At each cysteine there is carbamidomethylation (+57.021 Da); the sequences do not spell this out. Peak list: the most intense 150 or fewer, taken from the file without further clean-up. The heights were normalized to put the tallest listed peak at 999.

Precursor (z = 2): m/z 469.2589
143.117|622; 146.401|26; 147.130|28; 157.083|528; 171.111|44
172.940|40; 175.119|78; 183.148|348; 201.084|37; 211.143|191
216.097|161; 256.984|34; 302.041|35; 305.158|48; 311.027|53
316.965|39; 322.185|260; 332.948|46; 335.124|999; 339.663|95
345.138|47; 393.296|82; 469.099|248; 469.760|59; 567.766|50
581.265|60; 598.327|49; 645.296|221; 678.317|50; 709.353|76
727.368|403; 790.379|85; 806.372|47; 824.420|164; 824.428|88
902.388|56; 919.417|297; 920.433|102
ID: LPEKEHGK 90%
Molecular formula: C41H68N12O13 | Theoretical neutral mass: 936.5029 Da | Share of listed intensity explained: 20% | Cleavages seen: 3 of 7 | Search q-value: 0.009 | Measured neutral mass: 936.503 Da | Order not fixed by the main ion series: K4-K8
Peak labels: y5 (598.327), y6 +E (727.368), y7 +P (824.428), b2 +LP (211.143), y6-H2O (709.353), a2 (183.148), internal PEKEHG (678.317)

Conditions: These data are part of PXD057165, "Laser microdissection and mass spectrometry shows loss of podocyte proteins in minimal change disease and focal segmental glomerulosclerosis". The sample under study is from Homo sapiens. Sample details: material: kidney glomeruli (laser-microdissected, FFPE biopsy); clinical group: membranous nephropathy. The enzyme used for digestion was trypsin. Analysis was carried out on Q Exactive.